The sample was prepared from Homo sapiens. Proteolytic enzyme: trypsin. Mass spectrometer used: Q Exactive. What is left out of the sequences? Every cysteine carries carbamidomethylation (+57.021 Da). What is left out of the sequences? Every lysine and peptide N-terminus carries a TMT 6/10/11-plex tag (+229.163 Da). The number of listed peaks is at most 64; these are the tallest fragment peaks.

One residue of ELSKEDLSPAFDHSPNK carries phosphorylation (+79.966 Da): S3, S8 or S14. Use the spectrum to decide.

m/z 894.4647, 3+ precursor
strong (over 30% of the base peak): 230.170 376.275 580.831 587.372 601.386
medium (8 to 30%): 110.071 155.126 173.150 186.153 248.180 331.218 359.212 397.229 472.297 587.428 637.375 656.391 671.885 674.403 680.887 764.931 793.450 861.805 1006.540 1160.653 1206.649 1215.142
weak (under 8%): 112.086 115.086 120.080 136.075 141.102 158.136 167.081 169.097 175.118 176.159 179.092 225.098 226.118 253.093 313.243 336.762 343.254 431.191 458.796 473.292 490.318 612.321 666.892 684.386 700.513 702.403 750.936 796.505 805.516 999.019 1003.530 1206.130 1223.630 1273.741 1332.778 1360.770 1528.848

The peptide is ELSKEDLSPAFDHS[Phospho]PNK, with the modification on S14. The site that agrees with b8++ at 680.887, b10++ at 764.931 and b8 at 1360.770 is S14 and not S8. Looking at b6++ at 580.831, b8++ at 680.887 and b6 at 1160.653, the match is with S14, not with S3.

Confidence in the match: almost certain
Peaks accounted for:
* 230.170 = tag ion
* 580.831 = b6++
* 587.372 = y3
* 376.275 = y1
* 110.071 = Imm-H
* 680.887 = b8++
* 793.450 = y5-H3PO4
* 1160.653 = b6
* 861.805 = parent-H3PO4+++
* 359.212 = b1
* 656.391 = y4-H3PO4
* 764.931 = b10++
* 637.375 = b7++
* 397.229 = y5-H3PO4++
* 671.885 = b8-H2O++
* 472.297 = b2
* 331.218 = a1
* 1360.770 = b8
* 141.102 = internal PA-CO
* 473.292 = y2-NH3
* 490.318 = y2
* 169.097 = internal PA
* 612.321 = y9-H3PO4++
* 225.098 = internal DH-CO
* 431.191 = internal PAFD
* 120.080 = Imm-F
* 1332.778 = a8
* 1223.630 = y9-H3PO4
* 1528.848 = b10
* 458.796 = b4++
* 1273.741 = b7
* 999.019 = b14-H3PO4++
* 253.093 = internal DH